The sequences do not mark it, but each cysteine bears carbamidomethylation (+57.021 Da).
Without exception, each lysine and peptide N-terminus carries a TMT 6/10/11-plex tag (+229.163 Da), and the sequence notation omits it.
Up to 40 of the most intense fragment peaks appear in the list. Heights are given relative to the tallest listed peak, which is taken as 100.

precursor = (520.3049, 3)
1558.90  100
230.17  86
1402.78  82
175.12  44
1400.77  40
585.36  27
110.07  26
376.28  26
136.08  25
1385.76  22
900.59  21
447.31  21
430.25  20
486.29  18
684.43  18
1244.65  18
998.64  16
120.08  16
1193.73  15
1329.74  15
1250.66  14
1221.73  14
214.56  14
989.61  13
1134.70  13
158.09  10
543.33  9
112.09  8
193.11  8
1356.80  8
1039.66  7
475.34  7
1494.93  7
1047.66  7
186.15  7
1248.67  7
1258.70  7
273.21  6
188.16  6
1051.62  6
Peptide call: AEIKFSSYR
How sure: firm, 99%
Runners-up: none
PTMs: only the fixed ones
Precursor mass error: +0.5 ppm
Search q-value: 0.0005
Source protein: Prostaglandin E synthase 2 (PTGES2, Q9H7Z7)
Species: Homo sapiens
Order not fixed by the main ion series: none
Interpreted peaks: 112.09 (immonium R-NH3) | 120.08 (immonium F) | 136.08 (immonium Y) | 158.09 (y1-NH3) | 175.12 (y1) | 230.17 (whole tag) | 273.21 (a1) | 430.25 (b2) | 543.33 (b3) | 900.59 (b4) | 1047.66 (b5) | 1134.70 (b6) | 1193.73 (a7) | 1221.73 (b7) | 1258.70 (y8) | 1558.90 (p)

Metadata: Organism(s): Homo sapiens. The sample: strain: iPSC line with NKX2-1 GFP and SFTPC tdTomato reporters; material: iPSC-derived alveolar epithelial type 2 cells; genotype: doxycycline-inducible KRAS G12D in AAVS1; extract: whole proteome; tmt mix: doxycycline vs vehicle. Cleaved with trypsin. The instrument was Q Exactive HF-X. Note that fragments of known charge are reported as if singly charged.